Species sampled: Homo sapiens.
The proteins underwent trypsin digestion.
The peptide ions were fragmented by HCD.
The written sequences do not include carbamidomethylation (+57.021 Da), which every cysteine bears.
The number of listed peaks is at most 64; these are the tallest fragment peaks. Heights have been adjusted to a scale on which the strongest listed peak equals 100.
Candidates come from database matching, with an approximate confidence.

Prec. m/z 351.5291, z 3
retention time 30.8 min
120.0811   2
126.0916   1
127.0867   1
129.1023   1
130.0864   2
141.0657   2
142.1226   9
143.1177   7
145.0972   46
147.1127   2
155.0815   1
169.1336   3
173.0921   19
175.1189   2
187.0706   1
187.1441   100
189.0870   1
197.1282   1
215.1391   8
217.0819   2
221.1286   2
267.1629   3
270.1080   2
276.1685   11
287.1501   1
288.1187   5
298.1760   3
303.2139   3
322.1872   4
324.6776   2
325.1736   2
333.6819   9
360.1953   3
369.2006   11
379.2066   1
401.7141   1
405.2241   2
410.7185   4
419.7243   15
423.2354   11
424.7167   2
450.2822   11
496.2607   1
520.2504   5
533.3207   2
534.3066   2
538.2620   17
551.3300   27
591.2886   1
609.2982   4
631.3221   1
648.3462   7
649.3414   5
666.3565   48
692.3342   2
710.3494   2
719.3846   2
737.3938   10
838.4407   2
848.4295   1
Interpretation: TITADTFRK, near certain, 99%
Elemental formula: C46H77N13O15
Calculated monoisotopic mass: 1051.5662 Da
Precursor error: -0.7 ppm
Share of listed intensity explained: 82%
From protein: Erythropoietin (EPO, P01588)
Observed mass: 1051.565 Da
Order taken from the database: T1-I2
What each peak is:
120.0811   2 <imm F>
126.0916   1 <?>
127.0867   1 <?>
129.1023   1 <y1-H2O>
130.0864   2 <y1-NH3>
141.0657   2 <?>
142.1226   9 <?>
143.1177   7 <?>
145.0972   46 <internal TA-CO>
147.1127   2 <y1>
155.0815   1 <internal TA-H2O>
169.1336   3 <?>
173.0921   19 <internal TA>
175.1189   2 <?>
187.0706   1 <internal AD>
187.1441   100 <a2>
189.0870   1 <internal DT-CO>
197.1282   1 <b2-H2O>
215.1391   8 <b2>
217.0819   2 <internal DT>
221.1286   2 <?>
267.1629   3 <y4-H2O(2+)>
270.1080   2 <internal TAD-H2O>
276.1685   11 <y4(2+)>
287.1501   1 <?>
288.1187   5 <internal TAD>
298.1760   3 <b3-H2O>
303.2139   3 <y2>
322.1872   4 <?>
324.6776   2 <y5-H2O(2+)>
325.1736   2 <?>
333.6819   9 <y5(2+)>
360.1953   3 <y6-H2O(2+)>
369.2006   11 <y6(2+)>
379.2066   1 <?>
401.7141   1 <?>
405.2241   2 <internal TFR>
410.7185   4 <y7-H2O(2+)>
419.7243   15 <y7(2+)>
423.2354   11 <?>
424.7167   2 <?>
450.2822   11 <y3>
496.2607   1 <?>
520.2504   5 <internal DTFR>
533.3207   2 <y4-H2O>
534.3066   2 <y4-NH3>
538.2620   17 <?>
551.3300   27 <y4>
591.2886   1 <?>
609.2982   4 <?>
631.3221   1 <?>
648.3462   7 <y5-H2O>
649.3414   5 <?>
666.3565   48 <y5>
692.3342   2 <?>
710.3494   2 <?>
719.3846   2 <y6-H2O>
737.3938   10 <y6>
838.4407   2 <y7>
848.4295   1 <?>